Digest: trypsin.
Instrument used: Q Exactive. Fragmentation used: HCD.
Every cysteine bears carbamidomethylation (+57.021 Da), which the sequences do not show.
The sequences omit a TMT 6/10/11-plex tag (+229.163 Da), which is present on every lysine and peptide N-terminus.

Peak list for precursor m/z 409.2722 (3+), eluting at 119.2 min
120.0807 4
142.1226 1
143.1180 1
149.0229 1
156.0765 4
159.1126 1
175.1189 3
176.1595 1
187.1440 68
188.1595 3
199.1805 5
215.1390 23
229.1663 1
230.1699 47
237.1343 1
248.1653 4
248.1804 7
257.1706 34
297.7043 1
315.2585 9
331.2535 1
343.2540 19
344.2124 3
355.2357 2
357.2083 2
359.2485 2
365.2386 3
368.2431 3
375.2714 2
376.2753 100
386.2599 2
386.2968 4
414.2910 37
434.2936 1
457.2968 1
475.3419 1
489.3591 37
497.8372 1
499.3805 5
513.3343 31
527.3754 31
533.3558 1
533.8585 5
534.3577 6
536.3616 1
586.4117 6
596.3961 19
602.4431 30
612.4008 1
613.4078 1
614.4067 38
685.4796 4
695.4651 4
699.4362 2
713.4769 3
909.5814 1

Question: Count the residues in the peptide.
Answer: Residue count: 7.

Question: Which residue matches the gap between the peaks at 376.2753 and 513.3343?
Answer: A residue mass of 137.0589, that of histidine (H), matches the observed gap of 137.0590.

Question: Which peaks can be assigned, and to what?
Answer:
376.2753,y1
513.3343,y2
257.1706,y2++
612.4008,y3
699.4362,y4
343.2540,b1
414.2910,b2
527.3754,b3
614.4067,b4
713.4769,b5
359.2485,y1-NH3
596.3961,b4-H2O
695.4651,b5-H2O
315.2585,a1
386.2968,a2
499.3805,a3
586.4117,a4
685.4796,a5
613.4078,precursor++
237.1343,internal-VH
230.1699,intact tag

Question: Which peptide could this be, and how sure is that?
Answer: IALSVHK
How sure: firm